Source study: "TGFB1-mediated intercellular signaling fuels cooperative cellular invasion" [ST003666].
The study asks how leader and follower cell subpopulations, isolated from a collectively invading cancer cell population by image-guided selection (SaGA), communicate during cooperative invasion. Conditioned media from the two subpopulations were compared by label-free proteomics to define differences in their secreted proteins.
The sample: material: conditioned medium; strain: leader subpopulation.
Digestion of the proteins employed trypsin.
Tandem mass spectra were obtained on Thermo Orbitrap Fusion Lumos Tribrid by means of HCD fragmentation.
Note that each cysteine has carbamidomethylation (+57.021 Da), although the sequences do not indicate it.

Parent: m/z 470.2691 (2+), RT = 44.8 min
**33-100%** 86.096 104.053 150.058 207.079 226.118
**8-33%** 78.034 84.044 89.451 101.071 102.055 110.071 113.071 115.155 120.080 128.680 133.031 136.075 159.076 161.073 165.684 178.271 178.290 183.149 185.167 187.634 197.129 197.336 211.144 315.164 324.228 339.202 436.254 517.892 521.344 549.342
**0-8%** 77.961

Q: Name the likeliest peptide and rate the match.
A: LPQPLIAGM
Confidence: high

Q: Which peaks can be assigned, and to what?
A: imm Q-NH3 (84.044); imm L/I (86.096); imm Q (101.071); imm M (104.053); y1 (150.058); a2 (183.149); y2 (207.079); b2 (211.144); internal PQ (226.118); internal PLI (324.228); b3 (339.202); b4 (436.254); a5 (521.344); b5 (549.342)

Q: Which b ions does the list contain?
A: b2, b3, b4 and b5.